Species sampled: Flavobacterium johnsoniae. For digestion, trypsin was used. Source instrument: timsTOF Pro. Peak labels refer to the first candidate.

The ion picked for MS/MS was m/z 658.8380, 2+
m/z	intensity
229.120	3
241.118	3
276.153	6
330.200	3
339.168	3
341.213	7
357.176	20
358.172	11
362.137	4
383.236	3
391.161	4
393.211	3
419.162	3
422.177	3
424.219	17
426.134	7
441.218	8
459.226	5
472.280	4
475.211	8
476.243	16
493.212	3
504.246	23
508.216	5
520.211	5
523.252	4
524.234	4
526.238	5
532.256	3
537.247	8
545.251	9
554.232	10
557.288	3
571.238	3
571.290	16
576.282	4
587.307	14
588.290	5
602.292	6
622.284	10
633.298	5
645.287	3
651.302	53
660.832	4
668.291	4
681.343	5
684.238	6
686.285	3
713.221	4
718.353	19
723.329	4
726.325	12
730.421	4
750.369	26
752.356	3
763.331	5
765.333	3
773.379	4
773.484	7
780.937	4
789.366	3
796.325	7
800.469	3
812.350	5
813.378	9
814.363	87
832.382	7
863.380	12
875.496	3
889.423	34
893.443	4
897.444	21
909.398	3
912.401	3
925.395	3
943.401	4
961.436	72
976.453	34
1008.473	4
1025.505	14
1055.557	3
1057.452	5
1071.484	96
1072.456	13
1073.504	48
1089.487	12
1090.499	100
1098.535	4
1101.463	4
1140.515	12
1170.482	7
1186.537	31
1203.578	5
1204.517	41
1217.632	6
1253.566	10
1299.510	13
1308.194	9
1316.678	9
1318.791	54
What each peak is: 341.21 [b_3], 424.22 [y_3], 537.25 [y_9-NH3(2+)], 571.29 [y_4], 602.29 [y_10(2+)], 718.35 [y_5], 889.42 [y_7], 893.44 [b_8], 976.45 [y_8], 1090.50 [y_9], 1186.54 [y_10-NH3], 1203.58 [y_10]
First choice: ILNSGNFFYNK 99%
Elemental formula: C62H89N15O17 | Calculated monoisotopic mass: 1315.6561 Da | Mass error: +4.1 ppm | Cleavages seen: 7 of 10 | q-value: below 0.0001 | Source protein: Histidine--tRNA ligase (hisS, A5F9R5) | Protein positions: 67-77 | Measured neutral mass: 1315.661 Da | Order not fixed by the main ion series: G5-N6, Y9-K11
Further peaks fit a co-eluting peptide: IDQFYDM[Oxidation]IEK (2+), giving 229.12 [b_2], 276.15 [y_2], 357.18 [b_3], 504.25 [b_4], 651.30 [y_5], 814.36 [y_6], 961.44 [y_7], 1089.49 [y_8], 1204.52 [y_9]